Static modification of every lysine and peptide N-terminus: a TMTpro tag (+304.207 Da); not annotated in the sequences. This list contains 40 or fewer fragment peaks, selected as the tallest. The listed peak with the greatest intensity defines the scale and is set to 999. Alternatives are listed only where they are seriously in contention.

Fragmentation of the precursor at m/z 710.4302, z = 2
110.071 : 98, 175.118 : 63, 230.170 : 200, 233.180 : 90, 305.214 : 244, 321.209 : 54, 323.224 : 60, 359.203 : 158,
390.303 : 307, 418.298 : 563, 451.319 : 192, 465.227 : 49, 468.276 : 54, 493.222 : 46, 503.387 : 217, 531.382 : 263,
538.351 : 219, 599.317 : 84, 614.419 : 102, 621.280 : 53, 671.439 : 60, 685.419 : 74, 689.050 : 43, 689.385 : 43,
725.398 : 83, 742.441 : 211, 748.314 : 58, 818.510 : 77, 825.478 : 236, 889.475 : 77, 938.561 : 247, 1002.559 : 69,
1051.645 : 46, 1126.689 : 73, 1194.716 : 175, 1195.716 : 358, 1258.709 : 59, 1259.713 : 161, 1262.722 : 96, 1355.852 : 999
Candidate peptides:
1. IIM[Oxidation]GFSK (confident)
Modifications: oxidation on M3; Formula: C53[13C]14H112N10[15N]4O16S; Calculated mass: 1418.8453 Da; Error: +0.4 ppm; Cleavages seen: 6 of 6; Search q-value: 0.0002; Protein's organism: Mus musculus; Order not shown by the fragments: none
Assigned peaks: 305.214 (cleaved tag) | 390.303 (a_1) | 418.298 (b_1) | 451.319 (y_1) | 503.387 (a_2) | 531.382 (b_2) | 538.351 (y_2) | 614.419 (b_3-64) | 671.439 (b_4-64) | 685.419 (y_3) | 742.441 (y_4) | 818.510 (b_5-64) | 825.478 (y_5-64) | 889.475 (y_5) | 938.561 (y_6-64) | 1002.559 (y_6)

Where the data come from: The sample comes from Mus musculus. Conditions of this sample: strain: C57BL/6J; genotype: wild type; mixed in run: ages 6, 15, 24 and 30 months. The protein sample was treated with trypsin for digestion. Data were collected on Orbitrap Fusion Lumos.